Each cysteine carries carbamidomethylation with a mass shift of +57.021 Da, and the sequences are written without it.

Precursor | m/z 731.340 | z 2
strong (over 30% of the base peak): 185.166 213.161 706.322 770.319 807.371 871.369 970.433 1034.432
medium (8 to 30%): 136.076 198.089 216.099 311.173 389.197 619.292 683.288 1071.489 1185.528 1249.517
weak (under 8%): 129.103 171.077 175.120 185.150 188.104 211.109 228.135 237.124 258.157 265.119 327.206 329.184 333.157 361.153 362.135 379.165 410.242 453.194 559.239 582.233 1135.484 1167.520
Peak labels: immonium Y (136.076), y1 (175.120), a2 (185.166), int NT-CO (188.104), int NT-H2O (198.089), b2 (213.161), int NT (216.099), int LN (228.135), int TY-CO (237.124), y2-CH4SO (258.157), int TY (265.119), int LNT-H2O (311.173), b3 (327.206), int LNT (329.184), int NTY-H2O (361.153), int NTY (379.165), y3-CH4SO (389.197), b4-H2O (410.242), y3 (453.194), y9-H2O++ (559.239), y4 (582.233), y5-CH4SO (619.292), y5 (683.288), y6-CH4SO (706.322), y6 (770.319), y7-CH4SO (807.371), y7 (871.369), y8-CH4SO (970.433), y8 (1034.432), y9-CH4SO (1071.489), y9 (1135.484), y10-CH4SO (1185.528), y10 (1249.517)
Likeliest peptide: VLNTYTSTEMM[+15.9949]R, 55%; VLNTYTSTEM[+15.9949]MR, 45%
These differ only in where the modification sits.
Precursor neutral mass: 1460.665 Da

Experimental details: Sampled organism(s): Homo sapiens. Spectra were acquired by HCD fragmentation.